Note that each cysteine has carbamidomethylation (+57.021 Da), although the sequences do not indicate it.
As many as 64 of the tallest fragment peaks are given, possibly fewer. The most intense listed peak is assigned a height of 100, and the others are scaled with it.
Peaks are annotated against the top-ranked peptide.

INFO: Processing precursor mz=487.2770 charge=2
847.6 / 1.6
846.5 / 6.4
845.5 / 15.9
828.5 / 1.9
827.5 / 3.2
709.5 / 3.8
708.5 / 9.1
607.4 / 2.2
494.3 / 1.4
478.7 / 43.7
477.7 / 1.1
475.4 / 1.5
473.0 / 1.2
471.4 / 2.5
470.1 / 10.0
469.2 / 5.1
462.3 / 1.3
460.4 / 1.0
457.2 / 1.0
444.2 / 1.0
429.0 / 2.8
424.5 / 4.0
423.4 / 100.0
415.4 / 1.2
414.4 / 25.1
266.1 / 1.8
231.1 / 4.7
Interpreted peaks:
y5	607.4
y6 +T	708.5
y7 +H	845.5
y7^2+	423.4
b4-18	462.3
b7^2+ or y7-18^2+	414.4
p-18^2+	478.7
y6 13C	709.5
y7 13C	846.5
Suggested sequence: KHTLPSYK
Confidence: high
Chemical formula: C45H72N12O12
Mass error: +0.2 ppm
Explained intensity: 81%
Backbone bonds with an ion: 3 of 7
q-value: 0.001
Protein match: PDZ domain-containing protein 8 (Pdzd8, B9EJ80)
Protein positions: 281-288
Observed mass: 972.539 Da

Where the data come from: Sample: Mus musculus. Sample details: strain: Neuro2A; material: cells; extract: anti-FLAG immunoprecipitate, SDS-PAGE separated. Cleavage enzyme: trypsin. Measurements were performed with LTQ Orbitrap as the instrument. Fragment m/z values are accurate only to about 0.5.